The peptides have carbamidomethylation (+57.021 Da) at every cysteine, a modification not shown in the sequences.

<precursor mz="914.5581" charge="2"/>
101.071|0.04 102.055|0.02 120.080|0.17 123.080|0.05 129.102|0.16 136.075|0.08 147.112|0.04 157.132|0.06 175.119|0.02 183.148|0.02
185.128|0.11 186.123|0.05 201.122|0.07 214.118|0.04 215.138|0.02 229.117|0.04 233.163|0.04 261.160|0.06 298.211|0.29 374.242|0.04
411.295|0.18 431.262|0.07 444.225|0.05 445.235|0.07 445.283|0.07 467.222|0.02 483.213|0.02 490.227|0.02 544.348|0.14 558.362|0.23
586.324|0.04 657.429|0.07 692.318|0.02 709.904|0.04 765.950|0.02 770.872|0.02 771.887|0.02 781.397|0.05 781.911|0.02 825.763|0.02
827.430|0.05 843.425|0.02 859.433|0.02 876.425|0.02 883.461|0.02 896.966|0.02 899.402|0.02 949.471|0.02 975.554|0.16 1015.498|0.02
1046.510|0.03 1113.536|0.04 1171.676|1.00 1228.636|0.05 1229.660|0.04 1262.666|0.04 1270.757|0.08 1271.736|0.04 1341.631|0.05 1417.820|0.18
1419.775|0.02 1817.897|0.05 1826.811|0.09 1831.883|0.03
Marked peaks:
147.112,y1 +K
975.554,y8
1171.676,y10 +PV
1270.757,y11 +V
1417.820,y12 +F
765.950,y13²⁺ +I
185.128,b2 +AI
298.211,b3 +I
411.295,b4 +I
558.362,b5 +F
657.429,b6 +V
129.102,y1-H2O
157.132,a2
233.163,internal-IF-CO
261.160,internal-IF
374.242,internal-IIF
101.071,Q immonium
120.080,F immonium
Matches:
1) AIIIFVPVPQLKSFQK	0.90
Elemental formula: C90H146N20O20; Precursor error: -0.3 ppm; Cleavages seen: 7 of 15; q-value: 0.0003; Order not shown by the fragments: A1-I2, P7-V8, P9-Q15

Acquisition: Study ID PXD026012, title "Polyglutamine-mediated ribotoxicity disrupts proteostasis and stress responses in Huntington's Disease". Organisms in this study: Homo sapiens and Mus musculus. Sample details: method: HCD, Orbitrap MS/MS peak list (MaxQuant). The digest was prepared with trypsin. Fragment m/z values are singly charged equivalents where a charge could be assigned, and as recorded otherwise.